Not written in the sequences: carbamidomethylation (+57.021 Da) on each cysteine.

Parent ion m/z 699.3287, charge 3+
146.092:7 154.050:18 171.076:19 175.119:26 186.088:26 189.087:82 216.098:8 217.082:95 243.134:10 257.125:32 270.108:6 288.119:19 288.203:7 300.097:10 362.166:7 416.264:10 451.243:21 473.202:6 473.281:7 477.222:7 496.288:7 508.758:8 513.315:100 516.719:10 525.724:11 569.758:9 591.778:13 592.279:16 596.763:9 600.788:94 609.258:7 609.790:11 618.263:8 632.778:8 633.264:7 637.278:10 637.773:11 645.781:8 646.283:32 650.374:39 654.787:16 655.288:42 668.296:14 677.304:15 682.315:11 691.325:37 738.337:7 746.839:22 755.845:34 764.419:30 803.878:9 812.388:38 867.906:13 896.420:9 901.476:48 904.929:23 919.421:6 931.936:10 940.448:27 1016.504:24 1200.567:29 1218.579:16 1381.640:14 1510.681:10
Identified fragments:
175.119,y1
288.203,y2
416.264,y3
513.315,y4
650.374,y5
764.419,y6
901.476,y7
451.243,y7 2+
1016.504,y8
508.758,y8 2+
1218.579,y9
609.790,y9 2+
1381.640,y10
691.325,y10 2+
1510.681,y11
755.845,y11 2+
812.388,y12 2+
904.929,y14 2+
940.448,y15 2+
217.082,b2
288.119,b3
473.202,b5
496.288,y4-NH3
1200.567,y9-H2O
600.788,y9-H2O 2+
682.315,y10-H2O 2+
746.839,y11-H2O 2+
803.878,y12-NH3 2+
867.906,y13-NH3 2+
896.420,y14-NH3 2+
931.936,y15-NH3 2+
270.108,b3-H2O
189.087,a2
186.088,internal GQ
243.134,internal IE
257.125,internal AGQ
477.222,internal NHPQ
Top hit: SEAGQIEYW(+15.99)DHNHPQLR (prob. 90%)
Mods: oxidation on W9
Theoretical neutral mass: 2094.9508 Da
Mass error: +6.4 ppm
Precursor neutral mass: 2094.964 Da
Order not fixed by the main ion series: S1-E2, G4-Q5

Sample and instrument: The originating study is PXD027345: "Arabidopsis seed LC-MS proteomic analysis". The sample under study is from Arabidopsis thaliana. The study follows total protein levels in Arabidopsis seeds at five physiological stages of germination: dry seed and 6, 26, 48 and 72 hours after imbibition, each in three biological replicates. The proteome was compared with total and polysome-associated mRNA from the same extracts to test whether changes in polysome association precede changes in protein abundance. Experimental condition: strain: Columbia-0; material: germinating seeds; genotype: wild type; extract: total protein, chloroform/methanol precipitation, tryptic digest. Peptides were generated by digestion with trypsin. The spectra come from Q Exactive HF, and fragmentation was by HCD.